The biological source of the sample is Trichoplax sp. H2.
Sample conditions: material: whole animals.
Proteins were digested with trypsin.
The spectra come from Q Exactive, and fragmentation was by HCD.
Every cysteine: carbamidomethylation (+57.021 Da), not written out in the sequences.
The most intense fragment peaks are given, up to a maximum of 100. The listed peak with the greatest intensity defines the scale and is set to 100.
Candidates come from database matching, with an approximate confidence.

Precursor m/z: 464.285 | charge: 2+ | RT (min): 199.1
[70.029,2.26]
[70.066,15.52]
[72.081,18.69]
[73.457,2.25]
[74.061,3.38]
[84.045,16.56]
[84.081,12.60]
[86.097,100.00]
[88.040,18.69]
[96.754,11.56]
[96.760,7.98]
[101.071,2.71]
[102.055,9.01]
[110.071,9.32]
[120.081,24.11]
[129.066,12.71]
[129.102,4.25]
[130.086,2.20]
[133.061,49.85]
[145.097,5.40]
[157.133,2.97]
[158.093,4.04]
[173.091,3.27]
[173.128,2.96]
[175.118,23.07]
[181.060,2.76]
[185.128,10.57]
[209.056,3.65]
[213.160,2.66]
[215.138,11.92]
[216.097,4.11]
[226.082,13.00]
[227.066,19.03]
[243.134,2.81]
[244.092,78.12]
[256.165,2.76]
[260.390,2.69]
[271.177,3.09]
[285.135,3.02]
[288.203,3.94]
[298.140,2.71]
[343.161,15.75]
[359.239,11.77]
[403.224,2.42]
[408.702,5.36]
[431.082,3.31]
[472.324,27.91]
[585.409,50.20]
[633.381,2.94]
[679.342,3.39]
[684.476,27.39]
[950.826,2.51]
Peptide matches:
* DQVLLALR [99%]
PTMs: none; Monoisotopic mass: 926.5549 Da; From protein: UV excision repair protein RAD23 (TRIADDRAFT_58050, B3S2J7); Neutral mass: 926.555 Da
Labelled peaks:
mz,ion
86.097,imm L/I
244.092,b2+
585.409,y5+
472.324,y4+
684.476,y6+
175.118,y1+
227.066,b2-NH3+
72.081,imm V
88.040,a1+
84.045,imm Q-NH3
343.161,b3+
226.082,b2-H2O+
359.239,y3+
185.128,internal LA
216.097,a2+
158.093,y1-NH3+
288.203,y2+
271.177,y2-NH3+
157.133,internal LA-CO
101.071,imm Q
213.160,internal VL